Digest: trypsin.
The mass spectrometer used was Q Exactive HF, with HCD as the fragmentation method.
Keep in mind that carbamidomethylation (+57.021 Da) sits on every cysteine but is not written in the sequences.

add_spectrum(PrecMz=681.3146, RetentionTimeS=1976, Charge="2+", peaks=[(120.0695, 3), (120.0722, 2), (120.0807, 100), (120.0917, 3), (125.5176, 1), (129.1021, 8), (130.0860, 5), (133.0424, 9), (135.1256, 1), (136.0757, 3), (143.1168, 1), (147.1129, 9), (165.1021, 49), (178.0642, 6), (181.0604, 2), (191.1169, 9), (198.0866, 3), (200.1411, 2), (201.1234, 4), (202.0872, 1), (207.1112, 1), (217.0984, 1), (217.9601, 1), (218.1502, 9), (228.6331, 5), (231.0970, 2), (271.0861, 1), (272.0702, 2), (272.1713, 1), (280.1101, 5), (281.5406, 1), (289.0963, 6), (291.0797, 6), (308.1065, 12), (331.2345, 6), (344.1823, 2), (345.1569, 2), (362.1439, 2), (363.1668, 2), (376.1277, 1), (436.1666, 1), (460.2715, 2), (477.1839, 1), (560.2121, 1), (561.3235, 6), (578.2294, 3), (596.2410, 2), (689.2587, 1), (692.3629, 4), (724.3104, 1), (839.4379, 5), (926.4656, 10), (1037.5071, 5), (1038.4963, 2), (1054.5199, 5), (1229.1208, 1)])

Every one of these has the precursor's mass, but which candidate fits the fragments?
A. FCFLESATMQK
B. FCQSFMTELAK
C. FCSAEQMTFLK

Candidate B: FCQSFMTELAK. b and y ions matched: 3 for A, 11 for B and 3 for C.

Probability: 0.99
Fragment matches:
mz,ion
147.1129,y1
218.1502,y2
331.2345,y3
460.2715,y4
561.3235,y5
692.3629,y6
839.4379,y7
926.4656,y8
1054.5199,y9
308.1065,b2
436.1666,b3
129.1021,y1-H2O
130.0860,y1-NH3
200.1411,y2-H2O
201.1234,y2-NH3
1037.5071,y9-NH3
280.1101,a2
231.0970,int TE
289.0963,int CQ
344.1823,int TEL
345.1569,int QSF-H2O
363.1668,int QSF
376.1277,int CQS
120.0807,imm. F
133.0424,imm. C(cam)